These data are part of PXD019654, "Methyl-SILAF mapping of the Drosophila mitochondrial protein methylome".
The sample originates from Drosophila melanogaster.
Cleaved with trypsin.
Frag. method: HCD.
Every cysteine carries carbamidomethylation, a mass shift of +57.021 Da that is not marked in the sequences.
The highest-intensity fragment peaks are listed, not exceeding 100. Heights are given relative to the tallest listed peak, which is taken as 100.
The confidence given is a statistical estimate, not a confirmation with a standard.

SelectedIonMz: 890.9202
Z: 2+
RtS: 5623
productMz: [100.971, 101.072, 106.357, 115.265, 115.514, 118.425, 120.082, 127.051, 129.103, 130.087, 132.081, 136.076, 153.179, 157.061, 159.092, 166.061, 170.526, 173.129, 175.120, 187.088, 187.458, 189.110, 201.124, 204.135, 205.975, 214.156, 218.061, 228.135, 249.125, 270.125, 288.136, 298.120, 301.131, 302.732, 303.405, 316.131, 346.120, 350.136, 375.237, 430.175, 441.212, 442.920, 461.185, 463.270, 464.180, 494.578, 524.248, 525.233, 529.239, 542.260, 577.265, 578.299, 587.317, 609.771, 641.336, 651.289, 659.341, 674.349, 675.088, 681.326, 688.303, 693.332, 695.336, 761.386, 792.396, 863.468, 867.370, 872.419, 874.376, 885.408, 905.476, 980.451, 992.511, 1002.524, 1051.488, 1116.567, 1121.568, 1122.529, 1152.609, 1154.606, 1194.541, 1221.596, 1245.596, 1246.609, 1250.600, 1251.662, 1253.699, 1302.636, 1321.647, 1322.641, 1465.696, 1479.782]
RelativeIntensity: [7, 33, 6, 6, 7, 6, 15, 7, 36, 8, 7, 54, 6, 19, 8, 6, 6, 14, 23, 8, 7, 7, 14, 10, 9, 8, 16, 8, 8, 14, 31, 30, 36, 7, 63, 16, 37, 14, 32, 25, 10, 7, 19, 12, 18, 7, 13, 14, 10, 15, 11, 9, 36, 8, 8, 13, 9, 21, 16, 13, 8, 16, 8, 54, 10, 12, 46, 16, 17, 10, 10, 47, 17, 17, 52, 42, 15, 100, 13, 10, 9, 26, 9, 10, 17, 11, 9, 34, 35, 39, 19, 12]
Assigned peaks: 761.386 = y7, 136.076 = Imm-Y, 1116.567 = y10, 587.317 = y5, 1302.636 = y12, 101.072 = Imm-Q, 375.237 = y3, 288.136 = a2, 298.120 = b2-H2O, 175.120 = y1, 674.349 = y6, 461.185 = b3-H2O, 1465.696 = y13, 464.180 = YGEN internal, 1002.524 = y9, 874.376 = b7-H2O, 872.419 = y8-NH3, 316.131 = b2, 350.136 = YGE internal, 159.092 = Imm-W
Suggested sequence: EWYGENIQSSPDLSR - fairly confident
Elemental formula: C77H113N21O28
Calculated mass: 1779.8064 Da
Mass error: +10.9 ppm
Backbone bonds with an ion: 9 of 14
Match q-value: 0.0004
Precursor neutral mass: 1779.826 Da